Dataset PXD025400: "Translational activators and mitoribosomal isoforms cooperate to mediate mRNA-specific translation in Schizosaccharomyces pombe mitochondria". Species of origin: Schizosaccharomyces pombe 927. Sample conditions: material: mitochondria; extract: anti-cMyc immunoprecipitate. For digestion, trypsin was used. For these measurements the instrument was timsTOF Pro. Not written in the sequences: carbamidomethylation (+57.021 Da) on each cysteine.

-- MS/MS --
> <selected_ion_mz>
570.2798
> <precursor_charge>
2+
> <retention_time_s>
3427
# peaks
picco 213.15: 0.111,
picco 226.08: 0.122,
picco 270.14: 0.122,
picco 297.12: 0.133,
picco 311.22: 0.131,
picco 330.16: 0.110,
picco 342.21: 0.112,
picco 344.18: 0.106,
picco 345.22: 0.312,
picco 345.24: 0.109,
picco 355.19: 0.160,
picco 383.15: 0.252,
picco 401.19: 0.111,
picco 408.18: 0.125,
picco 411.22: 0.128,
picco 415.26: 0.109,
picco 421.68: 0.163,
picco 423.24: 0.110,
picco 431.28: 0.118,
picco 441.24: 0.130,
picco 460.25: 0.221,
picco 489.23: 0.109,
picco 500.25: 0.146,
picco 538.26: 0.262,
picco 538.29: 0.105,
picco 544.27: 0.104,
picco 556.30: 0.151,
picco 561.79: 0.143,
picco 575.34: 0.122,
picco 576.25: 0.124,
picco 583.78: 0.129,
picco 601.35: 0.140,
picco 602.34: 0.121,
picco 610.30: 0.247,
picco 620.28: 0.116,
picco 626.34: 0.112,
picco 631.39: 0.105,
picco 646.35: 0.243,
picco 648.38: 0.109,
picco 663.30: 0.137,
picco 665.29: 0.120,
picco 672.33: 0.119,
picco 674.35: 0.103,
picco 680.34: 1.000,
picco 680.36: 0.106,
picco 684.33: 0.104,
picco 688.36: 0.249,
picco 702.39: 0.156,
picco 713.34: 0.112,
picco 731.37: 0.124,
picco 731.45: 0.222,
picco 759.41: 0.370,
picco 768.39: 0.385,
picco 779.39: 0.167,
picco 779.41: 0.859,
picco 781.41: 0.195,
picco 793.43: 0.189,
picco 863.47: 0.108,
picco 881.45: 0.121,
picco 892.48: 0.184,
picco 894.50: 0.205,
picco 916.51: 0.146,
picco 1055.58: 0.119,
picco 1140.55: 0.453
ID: SCLVAADTFR
Confidence: 99%
Close rivals: -
Modified residues: only the fixed ones; Formula: C48H78N14O16S; Monoisotopic mass: 1138.5441 Da; Explained intensity: 22%; Cleavages seen: 5 of 9; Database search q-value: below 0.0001; Protein match: Signal recognition particle subunit SRP54 (srp54, P21565); Protein positions: 132-141; Order not shown by the fragments: S1-C2, T8-R10
Interpreted peaks: y3 at 423.24, y4 at 538.26, y6-NH3 at 663.30, y6 at 680.34, y7 at 779.41, y8 at 892.48